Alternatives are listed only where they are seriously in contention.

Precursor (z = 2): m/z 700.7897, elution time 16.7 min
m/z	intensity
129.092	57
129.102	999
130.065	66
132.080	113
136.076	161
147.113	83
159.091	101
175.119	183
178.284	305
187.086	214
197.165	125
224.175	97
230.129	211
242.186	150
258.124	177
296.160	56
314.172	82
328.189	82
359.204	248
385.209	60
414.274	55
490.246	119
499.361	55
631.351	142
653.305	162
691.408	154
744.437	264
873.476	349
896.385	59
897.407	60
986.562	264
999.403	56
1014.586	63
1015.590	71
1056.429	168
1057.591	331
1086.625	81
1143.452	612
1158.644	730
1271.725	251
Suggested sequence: AWSGCNEYMPSR, probability 99%
Formula: C59H85N17O19S2
Share of listed intensity explained: 30%
Cleavages seen: 8 of 11
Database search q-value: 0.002
Protein: Piwi-like protein 1 (Piwil1, Q9JMB7)
Protein positions: 686-697
Taxon: Mus musculus
Observed mass: 1399.565 Da
Residues the ladder does not order: A1-W2, N6-E7, P10-S11
Identified fragments: imm. Y at 136.076; imm. W at 159.091; y(1) at 175.119; a(2) at 230.129; b(2) at 258.124; y(3) at 359.204; y(4) at 490.246; y(5) at 653.305; y(7) at 896.385; y(8) at 999.403; y(9) at 1056.429; y(10) at 1143.452

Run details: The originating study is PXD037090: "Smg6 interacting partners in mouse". The specimen is from Mus musculus. Sample details: material: chromatoid body from testis; genotype: control (Smg6 floxed, Ngn3-Cre negative); extract: DDX4 immunoprecipitation (chromatoid body isolation). Cleaved with trypsin. How were the spectra acquired? On LTQ Orbitrap Elite, using HCD.